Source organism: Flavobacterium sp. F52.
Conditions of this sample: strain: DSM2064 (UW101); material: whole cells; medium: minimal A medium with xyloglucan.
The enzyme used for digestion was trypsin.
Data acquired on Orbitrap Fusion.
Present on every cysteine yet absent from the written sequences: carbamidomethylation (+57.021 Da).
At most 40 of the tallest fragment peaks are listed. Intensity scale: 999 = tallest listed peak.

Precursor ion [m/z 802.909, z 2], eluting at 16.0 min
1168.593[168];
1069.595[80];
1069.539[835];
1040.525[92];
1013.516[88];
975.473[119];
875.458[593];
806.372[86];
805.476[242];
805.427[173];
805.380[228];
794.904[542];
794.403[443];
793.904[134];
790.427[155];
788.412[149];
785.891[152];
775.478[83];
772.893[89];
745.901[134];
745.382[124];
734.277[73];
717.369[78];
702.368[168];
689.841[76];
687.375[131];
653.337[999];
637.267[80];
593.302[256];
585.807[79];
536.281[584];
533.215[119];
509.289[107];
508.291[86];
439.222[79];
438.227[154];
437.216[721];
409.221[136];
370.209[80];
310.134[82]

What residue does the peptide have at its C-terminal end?
Arginine (R)

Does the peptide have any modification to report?
No.

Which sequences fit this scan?
DAIHVGHSTGGGEVIR (confidence 99%)

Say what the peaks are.
a4 = 409.22; b4 = 437.22; y9 2+ = 438.23; b5 = 536.28; b6 = 593.30; y13 2+ = 653.34; y7 = 687.38; y8 = 788.41; parent-H2O 2+ = 793.90; parent-NH3 2+ = 794.40; parent-NH3 2+ iso1 = 794.90; y9 = 875.46; b10 = 975.47; y11 = 1069.54; y12 = 1168.59

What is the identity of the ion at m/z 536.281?
m/z 536.281: b5, the first 5 residues (DAIHV), charge 1+.

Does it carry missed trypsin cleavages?
No, none.